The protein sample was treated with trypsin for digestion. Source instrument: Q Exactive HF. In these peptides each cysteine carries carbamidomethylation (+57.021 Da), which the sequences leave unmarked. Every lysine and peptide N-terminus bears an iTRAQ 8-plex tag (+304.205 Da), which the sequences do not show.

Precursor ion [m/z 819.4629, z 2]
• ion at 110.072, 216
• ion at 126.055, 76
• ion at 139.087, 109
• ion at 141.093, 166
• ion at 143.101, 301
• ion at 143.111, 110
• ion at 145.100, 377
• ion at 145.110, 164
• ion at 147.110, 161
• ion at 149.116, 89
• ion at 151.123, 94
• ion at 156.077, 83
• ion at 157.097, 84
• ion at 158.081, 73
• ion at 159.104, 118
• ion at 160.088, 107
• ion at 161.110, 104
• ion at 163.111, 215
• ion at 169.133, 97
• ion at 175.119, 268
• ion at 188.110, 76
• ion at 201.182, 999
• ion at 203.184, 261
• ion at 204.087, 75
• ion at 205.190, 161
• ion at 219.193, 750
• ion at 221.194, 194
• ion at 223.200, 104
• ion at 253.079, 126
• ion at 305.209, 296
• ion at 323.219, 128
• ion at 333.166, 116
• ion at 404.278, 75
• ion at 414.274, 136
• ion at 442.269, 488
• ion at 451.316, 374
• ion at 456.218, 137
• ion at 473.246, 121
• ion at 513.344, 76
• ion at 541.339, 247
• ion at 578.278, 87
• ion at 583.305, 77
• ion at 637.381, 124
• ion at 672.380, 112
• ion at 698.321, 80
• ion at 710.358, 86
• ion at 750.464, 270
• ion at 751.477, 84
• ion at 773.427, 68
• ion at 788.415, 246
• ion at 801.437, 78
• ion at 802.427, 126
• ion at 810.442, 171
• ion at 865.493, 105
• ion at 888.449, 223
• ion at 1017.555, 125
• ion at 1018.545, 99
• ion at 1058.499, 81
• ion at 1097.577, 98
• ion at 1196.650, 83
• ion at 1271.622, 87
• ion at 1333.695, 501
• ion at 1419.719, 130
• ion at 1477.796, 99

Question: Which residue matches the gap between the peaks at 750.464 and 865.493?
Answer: They sit 115.029 apart, and that matches asparagine (N) with deamidation (residue mass 115.027).

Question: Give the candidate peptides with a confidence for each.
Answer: HVMTN(deam)LGEK, 99%

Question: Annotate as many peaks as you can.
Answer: 110.072 = imm. H; 305.209 = tag ion; 414.274 = a1; 442.269 = b1; 451.316 = y1; 513.344 = a2; 541.339 = b2; 637.381 = y3; 672.380 = b3; 750.464 = y4; 773.427 = b4; 810.442 = precursor-H2O(2+); 865.493 = y5; 888.449 = b5; 1097.577 = y7; 1196.650 = y8

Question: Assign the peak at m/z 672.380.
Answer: That's b3 at m/z 672.380, in other words the first 3 residues (HVM), charge 1+.

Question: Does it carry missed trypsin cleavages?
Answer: No missed sites.

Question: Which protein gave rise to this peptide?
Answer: Calmodulin B (CaM, G0YVG2), residues 108 to 116 (shared; other genes: 1).

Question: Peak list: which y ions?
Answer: y1, y3, y4, y5, y7 and y8.